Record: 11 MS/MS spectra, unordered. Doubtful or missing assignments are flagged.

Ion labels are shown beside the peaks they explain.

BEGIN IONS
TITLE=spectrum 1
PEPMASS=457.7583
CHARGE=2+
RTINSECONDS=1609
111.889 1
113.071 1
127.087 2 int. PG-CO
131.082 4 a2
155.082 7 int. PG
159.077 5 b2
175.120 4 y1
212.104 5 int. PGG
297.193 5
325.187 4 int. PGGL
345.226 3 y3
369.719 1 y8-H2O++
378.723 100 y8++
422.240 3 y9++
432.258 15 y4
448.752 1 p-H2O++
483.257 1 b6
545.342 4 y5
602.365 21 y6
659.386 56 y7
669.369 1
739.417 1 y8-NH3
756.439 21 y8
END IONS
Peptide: ASPGGLSAVR
Assignment confidence: very strong, 99%
Runners-up: none in contention
Molecular formula: C38H67N13O13
Observed mass: 913.502 Da
Residues whose order the peaks leave open: A8-V9

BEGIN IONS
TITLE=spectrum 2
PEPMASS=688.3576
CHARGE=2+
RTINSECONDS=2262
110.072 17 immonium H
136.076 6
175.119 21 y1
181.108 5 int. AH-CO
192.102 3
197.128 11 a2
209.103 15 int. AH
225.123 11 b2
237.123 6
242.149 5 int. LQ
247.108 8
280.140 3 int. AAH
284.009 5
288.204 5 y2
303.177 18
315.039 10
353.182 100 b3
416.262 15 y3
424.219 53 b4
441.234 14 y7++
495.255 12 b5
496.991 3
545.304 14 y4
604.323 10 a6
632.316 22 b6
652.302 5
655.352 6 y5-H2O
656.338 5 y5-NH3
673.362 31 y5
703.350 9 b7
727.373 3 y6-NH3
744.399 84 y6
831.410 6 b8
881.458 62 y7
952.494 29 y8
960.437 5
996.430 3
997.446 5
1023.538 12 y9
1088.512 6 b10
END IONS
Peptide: [-17.0265]-QLQAAHAQEQIR
Assignment confidence: very strong, 99%
Runners-up: none in contention
Molecular formula: C58H94N20O19
Observed mass: 1374.701 Da
Residues whose order the peaks leave open: Q1-L2

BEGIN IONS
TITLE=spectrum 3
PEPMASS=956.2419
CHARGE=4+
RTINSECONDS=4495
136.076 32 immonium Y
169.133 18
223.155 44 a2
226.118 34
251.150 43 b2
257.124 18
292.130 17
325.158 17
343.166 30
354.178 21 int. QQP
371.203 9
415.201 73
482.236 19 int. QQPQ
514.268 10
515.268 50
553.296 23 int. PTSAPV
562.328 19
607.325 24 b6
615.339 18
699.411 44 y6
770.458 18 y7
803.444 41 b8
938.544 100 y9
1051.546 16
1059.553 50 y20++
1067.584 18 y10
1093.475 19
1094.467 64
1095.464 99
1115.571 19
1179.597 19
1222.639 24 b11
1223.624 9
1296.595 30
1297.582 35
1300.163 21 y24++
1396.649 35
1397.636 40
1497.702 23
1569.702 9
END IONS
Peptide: HIPTSAPVYQQPQQQPVAQSYGGYKEPAAPVSIQR selected as M+1
Assignment confidence: strong, 90%
Runners-up: none in contention
Molecular formula: C171H262N48O52
Observed mass: 3820.938 Da (M+1 peak)
Residues whose order the peaks leave open: H1-I2, P3-A6, P7-V8, Y9-Q11, P12-Q15, P16-K25, P27-A28, P30-R35

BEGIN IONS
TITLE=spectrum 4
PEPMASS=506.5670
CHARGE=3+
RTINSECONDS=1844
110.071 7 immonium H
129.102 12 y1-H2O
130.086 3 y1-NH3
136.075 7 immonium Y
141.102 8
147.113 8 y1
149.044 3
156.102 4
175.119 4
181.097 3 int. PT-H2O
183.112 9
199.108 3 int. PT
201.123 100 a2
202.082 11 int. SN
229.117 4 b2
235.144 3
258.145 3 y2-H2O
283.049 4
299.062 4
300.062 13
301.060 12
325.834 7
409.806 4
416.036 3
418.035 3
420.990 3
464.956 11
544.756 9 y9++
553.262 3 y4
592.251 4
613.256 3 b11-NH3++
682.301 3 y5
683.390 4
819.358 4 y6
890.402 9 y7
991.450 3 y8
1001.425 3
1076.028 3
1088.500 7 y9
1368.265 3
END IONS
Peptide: DISNPTAHENYEK
Assignment confidence: very strong, 99%
Runners-up: none in contention
Molecular formula: C64H96N18O25
Observed mass: 1516.679 Da
Residues whose order the peaks leave open: D1-I2, S3-N4, N10-E12

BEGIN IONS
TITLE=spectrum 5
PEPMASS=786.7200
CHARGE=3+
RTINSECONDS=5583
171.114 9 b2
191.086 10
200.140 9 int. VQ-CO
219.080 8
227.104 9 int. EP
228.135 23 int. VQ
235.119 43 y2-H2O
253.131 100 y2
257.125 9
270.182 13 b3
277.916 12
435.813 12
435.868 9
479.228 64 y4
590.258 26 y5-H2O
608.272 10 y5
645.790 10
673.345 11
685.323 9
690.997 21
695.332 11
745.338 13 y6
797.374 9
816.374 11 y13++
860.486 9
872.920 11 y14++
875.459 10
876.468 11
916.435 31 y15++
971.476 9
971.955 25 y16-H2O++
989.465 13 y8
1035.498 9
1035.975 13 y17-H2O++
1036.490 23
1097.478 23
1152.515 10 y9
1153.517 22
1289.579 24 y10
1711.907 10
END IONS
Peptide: LGVQQ[+0.9840]SLGWVHYMIHEPEPH
Assignment confidence: weak, 45%
Runners-up: LGVQ[+0.9840]QSLGWVHYMIHEPEPH, very weak, 30%; LGVQQSLGWVHYMIHEPEPH selected as M+1, very weak, 20%
Observed mass: 2357.138 Da

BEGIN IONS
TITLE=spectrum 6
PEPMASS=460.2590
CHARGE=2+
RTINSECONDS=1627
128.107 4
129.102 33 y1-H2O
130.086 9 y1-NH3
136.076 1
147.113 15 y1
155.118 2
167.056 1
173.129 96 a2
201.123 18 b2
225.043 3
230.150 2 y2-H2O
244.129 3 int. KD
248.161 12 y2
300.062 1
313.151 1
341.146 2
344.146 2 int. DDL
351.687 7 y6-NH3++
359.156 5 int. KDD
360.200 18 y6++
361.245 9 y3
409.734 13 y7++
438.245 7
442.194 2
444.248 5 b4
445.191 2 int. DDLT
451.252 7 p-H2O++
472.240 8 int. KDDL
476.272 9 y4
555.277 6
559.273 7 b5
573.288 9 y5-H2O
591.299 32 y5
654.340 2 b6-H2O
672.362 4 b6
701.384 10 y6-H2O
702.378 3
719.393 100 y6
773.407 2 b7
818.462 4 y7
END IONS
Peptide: TVKDDLTK
Assignment confidence: very strong, 99%
Runners-up: none in contention
Molecular formula: C39H70N10O15
Observed mass: 918.503 Da
Residues whose order the peaks leave open: none

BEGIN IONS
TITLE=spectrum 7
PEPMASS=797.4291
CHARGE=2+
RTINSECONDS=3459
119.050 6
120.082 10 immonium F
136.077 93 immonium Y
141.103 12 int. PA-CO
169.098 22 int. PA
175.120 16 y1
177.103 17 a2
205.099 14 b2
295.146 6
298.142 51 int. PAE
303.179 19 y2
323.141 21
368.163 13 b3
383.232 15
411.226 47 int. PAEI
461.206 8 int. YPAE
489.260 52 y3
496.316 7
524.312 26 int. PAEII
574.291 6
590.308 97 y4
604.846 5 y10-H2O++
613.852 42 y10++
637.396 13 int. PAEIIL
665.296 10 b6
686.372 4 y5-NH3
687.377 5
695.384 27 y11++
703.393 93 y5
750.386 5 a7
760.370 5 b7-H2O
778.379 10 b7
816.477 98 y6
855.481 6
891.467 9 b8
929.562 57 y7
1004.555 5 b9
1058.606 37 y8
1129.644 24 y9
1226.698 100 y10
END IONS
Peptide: GFYPAEIILTWQR
Assignment confidence: very strong, 99%
Runners-up: none in contention
Molecular formula: C77H112N18O19
Observed mass: 1592.844 Da
Residues whose order the peaks leave open: G1-F2

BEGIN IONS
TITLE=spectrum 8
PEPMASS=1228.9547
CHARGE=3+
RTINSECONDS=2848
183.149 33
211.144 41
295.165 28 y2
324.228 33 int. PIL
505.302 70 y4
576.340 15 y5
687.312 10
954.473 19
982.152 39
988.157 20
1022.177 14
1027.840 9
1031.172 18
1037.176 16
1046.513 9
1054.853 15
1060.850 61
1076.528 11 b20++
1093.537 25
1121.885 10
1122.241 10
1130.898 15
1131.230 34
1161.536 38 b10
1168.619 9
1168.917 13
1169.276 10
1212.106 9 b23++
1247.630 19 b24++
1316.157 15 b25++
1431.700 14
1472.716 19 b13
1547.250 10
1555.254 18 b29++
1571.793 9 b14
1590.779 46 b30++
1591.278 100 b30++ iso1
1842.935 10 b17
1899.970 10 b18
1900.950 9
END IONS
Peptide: VMDRPGNYVEPTIVTGLGHDASIAHTETFAPILY
Assignment confidence: strong, 90%
Runners-up: none in contention
Molecular formula: C166H254N42O51S
Observed mass: 3683.842 Da
Residues whose order the peaks leave open: V1-E10, P11-I13, T15-L17, H19-D20, A21-I23, T26-F29, P31-I32, L33-Y34

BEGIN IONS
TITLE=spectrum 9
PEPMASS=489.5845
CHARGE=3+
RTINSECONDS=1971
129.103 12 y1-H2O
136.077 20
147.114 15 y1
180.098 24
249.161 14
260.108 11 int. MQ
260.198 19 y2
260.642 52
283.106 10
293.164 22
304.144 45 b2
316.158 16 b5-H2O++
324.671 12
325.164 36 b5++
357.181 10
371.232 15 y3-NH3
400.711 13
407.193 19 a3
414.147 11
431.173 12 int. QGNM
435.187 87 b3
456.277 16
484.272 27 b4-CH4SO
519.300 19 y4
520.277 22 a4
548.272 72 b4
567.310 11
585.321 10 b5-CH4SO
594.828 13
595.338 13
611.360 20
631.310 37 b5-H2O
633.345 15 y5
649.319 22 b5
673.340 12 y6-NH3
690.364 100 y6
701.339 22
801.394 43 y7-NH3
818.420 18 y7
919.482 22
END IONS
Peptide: RM[+15.9949]MITQGNMQLK
Assignment confidence: strong, 85%
Runners-up: RMM[+15.9949]ITQGNMQLK, very weak, 15%
The peaks do not settle the modification site.
Molecular formula: C59H107N19O18S3
Observed mass: 1465.732 Da
Residues whose order the peaks leave open: R1-M2, M9-Q10

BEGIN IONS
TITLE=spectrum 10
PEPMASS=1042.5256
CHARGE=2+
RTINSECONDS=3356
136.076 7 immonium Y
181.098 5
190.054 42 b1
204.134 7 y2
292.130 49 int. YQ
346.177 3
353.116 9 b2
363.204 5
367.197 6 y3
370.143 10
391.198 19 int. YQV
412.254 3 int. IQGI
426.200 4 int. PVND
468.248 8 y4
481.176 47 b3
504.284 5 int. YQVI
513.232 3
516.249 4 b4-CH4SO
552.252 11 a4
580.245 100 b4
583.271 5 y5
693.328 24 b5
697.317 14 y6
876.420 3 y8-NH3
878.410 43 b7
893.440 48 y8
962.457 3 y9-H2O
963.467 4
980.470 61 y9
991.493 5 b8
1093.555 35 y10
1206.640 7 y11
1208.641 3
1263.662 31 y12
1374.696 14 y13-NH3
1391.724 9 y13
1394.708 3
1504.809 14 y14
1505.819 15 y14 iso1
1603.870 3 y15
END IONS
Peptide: [+42.0106]-M[+15.9949]YQVIQGIISPVNDTYGK
Assignment confidence: very strong, 99%
Runners-up: none in contention
Molecular formula: C93H146N22O30S
Observed mass: 2083.037 Da
Residues whose order the peaks leave open: P11-V12, G17-K18

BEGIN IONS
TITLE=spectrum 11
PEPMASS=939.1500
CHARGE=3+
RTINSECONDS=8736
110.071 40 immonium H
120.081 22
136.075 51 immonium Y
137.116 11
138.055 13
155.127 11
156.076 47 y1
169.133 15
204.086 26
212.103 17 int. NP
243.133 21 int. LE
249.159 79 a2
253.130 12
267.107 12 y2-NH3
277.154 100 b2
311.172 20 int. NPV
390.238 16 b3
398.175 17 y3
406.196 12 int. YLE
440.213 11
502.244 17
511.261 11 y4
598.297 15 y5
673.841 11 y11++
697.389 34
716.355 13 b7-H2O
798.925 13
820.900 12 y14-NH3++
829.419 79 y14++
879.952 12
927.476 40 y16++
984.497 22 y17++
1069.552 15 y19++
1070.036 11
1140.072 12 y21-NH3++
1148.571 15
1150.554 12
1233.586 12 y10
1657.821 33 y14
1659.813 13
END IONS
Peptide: LYLEGTGINPVPVDLHEQQLSLNQH selected as M+1
Assignment confidence: strong, 90%
Runners-up: none in contention
Molecular formula: C125H196N34O40
Observed mass: 2814.428 Da (M+1 peak)
Residues whose order the peaks leave open: L1-Y2, E4-T6, G7-I8, P10-V11, P12-D14, H16-L20, N23-Q24

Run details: The sample under study is from Homo sapiens. Which fragmentation method? HCD.